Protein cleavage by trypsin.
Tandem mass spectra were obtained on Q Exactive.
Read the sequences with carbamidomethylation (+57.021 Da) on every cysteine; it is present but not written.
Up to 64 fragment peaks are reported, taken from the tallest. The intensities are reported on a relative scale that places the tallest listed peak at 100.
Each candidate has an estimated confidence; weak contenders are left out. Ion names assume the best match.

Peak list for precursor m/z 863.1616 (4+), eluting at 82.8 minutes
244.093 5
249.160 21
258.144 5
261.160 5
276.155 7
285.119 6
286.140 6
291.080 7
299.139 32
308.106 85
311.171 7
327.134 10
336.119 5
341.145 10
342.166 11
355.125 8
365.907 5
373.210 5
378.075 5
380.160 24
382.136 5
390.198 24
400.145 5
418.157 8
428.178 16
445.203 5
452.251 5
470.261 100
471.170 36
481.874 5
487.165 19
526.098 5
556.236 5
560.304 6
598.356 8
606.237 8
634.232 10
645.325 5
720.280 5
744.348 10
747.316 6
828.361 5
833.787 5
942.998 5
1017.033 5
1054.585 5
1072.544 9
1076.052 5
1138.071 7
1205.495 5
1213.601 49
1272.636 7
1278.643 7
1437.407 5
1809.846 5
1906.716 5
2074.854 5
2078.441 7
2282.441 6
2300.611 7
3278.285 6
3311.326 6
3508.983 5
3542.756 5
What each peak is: 470.261 [y4]; 308.106 [b2]; 1213.601 [y10]; 471.170 [b3]; 299.139 [int(YY-CO)]; 487.165 [int(CYY)]; 327.134 [int(YY)]; 744.348 [int(PMSYHK)]; 634.232 [b4]; 1072.544 [y19(2+)]; 606.237 [a4]; 598.356 [y5]; 276.155 [y2]; 747.316 [b5]; 452.251 [y4-H2O]; 258.144 [y2-H2O]; 373.210 [y3]
First choice: FCYYIGGTSDAATGMLGEITKPMSYHKPPEK, strong
Elemental formula: C154H233N37O47S3
Calculated mass: 3448.6142 Da
Share of listed intensity explained: 54%
Cleavages seen: 10 of 30
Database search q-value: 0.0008